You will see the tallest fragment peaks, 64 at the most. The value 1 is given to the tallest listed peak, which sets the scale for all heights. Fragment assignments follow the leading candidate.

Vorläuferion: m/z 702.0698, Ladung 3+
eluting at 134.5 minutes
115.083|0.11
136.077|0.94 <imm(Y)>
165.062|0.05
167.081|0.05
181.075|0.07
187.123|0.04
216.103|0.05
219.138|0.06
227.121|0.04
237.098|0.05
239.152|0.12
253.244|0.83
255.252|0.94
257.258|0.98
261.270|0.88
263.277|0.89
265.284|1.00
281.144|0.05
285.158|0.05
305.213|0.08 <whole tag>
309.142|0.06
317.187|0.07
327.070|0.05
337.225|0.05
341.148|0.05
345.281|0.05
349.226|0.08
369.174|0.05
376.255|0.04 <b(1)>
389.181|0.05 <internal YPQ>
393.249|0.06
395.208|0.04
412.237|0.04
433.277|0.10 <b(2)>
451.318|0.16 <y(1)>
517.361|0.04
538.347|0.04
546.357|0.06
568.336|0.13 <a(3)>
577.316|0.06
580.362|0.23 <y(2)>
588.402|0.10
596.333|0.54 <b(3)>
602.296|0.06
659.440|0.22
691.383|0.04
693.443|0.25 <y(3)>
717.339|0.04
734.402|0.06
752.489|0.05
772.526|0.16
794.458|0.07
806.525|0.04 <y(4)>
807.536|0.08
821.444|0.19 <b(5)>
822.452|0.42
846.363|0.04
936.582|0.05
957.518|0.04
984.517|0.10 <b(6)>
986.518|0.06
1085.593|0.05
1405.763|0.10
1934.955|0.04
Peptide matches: {"[+304.2071]-AGYPQYVSQILEK[+304.2071]": 0.99}
Modifications: a TMTpro tag on the N-terminus and a TMTpro tag on K13
Theoretical neutral mass: 2103.1861 Da
Precursor mass error: +0.7 ppm
Species: Cricetulus griseus
Measured neutral mass: 2103.188 Da
Order taken from the database: P4-Q5, V7-Q9

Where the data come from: Source organism: Cricetulus griseus. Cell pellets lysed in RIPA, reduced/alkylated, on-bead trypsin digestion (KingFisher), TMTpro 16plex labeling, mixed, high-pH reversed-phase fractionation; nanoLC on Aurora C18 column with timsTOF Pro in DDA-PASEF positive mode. The sample: run type: fraction series; strain: CHO-K1 GS; material: cells; extract: tryptic peptides, high pH reversed-phase fraction; fraction: fraction 3. Protease used: trypsin. The spectra were recorded on timsTOF Pro.